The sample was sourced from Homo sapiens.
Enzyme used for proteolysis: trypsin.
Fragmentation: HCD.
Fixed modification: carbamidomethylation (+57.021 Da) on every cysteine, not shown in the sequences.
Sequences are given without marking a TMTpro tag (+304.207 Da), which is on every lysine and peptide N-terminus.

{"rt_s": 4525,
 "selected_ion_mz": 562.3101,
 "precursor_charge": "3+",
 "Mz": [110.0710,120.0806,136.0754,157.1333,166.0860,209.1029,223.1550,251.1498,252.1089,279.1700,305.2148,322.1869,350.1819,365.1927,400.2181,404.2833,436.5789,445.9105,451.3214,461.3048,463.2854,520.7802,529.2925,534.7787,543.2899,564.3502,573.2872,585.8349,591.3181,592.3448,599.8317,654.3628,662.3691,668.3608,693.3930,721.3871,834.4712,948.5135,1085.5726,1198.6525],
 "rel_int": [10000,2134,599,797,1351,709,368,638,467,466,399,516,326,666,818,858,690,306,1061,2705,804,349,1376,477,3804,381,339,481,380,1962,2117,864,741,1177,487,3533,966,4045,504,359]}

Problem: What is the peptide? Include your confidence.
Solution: VGMEINHLHALF
Match probability: 0.99

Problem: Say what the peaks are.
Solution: 110.0710 (imm. H), 120.0806 (imm. F), 166.0860 (y1+), 209.1029 (HA internal), 223.1550 (HL-CO internal), 251.1498 (HL internal), 252.1089 (NH internal), 279.1700 (y2+), 305.2148 (tag ion), 322.1869 (LHA internal), 365.1927 (INH internal), 404.2833 (b1+), 461.3048 (b2+), 534.7787 (b7-NH3++), 543.2899 (b7++), 564.3502 (a3+), 591.3181 (b8-NH3++), 592.3448 (b3+), 599.8317 (b8++), 668.3608 (b9++), 693.3930 (a4+), 721.3871 (b4+), 834.4712 (b5+), 948.5135 (b6+), 1085.5726 (b7+), 1198.6525 (b8+)

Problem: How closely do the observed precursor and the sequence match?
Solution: Theoretical m/z 562.3103; mass error -0.4 ppm.

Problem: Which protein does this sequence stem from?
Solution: SEC23-interacting protein (SEC23IP, Q9Y6Y8), residues 555 to 566.